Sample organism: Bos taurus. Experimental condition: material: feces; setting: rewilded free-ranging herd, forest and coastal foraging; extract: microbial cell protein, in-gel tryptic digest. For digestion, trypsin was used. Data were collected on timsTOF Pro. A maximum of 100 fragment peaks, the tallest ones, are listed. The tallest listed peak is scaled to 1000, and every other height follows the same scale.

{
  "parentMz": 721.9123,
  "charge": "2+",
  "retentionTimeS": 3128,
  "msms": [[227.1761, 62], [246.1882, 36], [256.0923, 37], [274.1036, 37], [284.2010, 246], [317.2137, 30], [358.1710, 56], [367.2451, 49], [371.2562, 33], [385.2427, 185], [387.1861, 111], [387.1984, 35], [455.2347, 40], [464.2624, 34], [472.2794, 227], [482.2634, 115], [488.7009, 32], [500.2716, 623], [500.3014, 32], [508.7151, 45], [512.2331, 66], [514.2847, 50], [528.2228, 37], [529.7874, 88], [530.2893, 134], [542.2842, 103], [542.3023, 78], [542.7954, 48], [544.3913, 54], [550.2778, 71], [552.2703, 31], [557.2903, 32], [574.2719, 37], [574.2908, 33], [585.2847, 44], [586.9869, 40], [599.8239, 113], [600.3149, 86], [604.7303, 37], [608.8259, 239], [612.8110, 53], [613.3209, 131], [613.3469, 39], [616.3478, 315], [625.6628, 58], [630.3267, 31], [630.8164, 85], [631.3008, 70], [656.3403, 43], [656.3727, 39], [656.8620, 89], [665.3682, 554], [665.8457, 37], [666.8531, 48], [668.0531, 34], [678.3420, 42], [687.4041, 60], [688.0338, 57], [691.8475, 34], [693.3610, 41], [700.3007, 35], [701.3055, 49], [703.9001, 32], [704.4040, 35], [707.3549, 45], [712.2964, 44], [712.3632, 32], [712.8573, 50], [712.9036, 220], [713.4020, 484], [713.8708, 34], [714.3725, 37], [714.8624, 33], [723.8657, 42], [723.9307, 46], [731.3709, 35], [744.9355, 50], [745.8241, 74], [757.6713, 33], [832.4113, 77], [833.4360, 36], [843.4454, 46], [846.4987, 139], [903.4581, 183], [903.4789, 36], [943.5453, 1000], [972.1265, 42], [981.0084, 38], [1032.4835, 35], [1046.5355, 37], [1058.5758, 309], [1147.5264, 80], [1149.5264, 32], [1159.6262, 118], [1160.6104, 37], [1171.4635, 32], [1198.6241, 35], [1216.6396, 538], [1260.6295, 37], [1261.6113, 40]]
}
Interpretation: unassigned
Observed mass: 1441.810 Da